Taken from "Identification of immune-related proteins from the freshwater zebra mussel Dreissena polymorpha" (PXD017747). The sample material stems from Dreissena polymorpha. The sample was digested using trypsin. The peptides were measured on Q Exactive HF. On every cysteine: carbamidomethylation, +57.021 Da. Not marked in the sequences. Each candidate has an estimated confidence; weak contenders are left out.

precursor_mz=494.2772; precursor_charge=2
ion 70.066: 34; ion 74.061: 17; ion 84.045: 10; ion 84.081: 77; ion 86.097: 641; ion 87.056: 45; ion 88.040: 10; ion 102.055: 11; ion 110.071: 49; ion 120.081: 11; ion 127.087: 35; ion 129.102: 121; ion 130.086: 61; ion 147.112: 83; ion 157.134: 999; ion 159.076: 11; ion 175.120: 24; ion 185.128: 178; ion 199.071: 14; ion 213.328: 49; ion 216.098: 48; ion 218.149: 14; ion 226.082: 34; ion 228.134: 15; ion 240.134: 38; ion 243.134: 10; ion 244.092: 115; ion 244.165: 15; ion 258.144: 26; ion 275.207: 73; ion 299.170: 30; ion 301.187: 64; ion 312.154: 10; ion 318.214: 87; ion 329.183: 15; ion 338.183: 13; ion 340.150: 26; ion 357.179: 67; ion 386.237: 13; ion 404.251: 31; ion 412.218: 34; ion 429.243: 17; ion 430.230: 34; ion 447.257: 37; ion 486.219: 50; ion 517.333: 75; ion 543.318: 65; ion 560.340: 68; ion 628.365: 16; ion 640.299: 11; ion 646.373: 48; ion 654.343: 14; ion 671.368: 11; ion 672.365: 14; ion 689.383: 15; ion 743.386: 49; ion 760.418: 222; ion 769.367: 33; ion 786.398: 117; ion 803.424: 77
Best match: AINELEK(carb)K
Match confidence: 0.90
Other contenders: none
Chemical formula: C42H74N12O15; Bonds covered: 6 of 7; Species: Dreissena polymorpha
Explained peaks:
- 84.045: immonium E-H2O
- 84.081: immonium K-NH3
- 86.097: immonium L/I
- 87.056: immonium N
- 102.055: immonium E
- 129.102: y1-H2O
- 130.086: y1-NH3
- 147.112: y1
- 157.134: a2
- 185.128: b2
- 216.098: internal-NE-CO
- 226.082: internal-NE-H2O
- 228.134: internal-IN
- 243.134: internal-EL
- 244.092: internal-NE
- 299.170: b3
- 301.187: y2-NH3
- 318.214: y2
- 357.179: internal-INE
- 412.218: b7-H2O++
- 429.243: y3-H2O
- 430.230: y3-NH3
- 447.257: y3
- 486.219: internal-NELE
- 543.318: y4-NH3
- 560.340: y4
- 671.368: y5-H2O
- 689.383: y5
- 786.398: y6-NH3
- 803.424: y6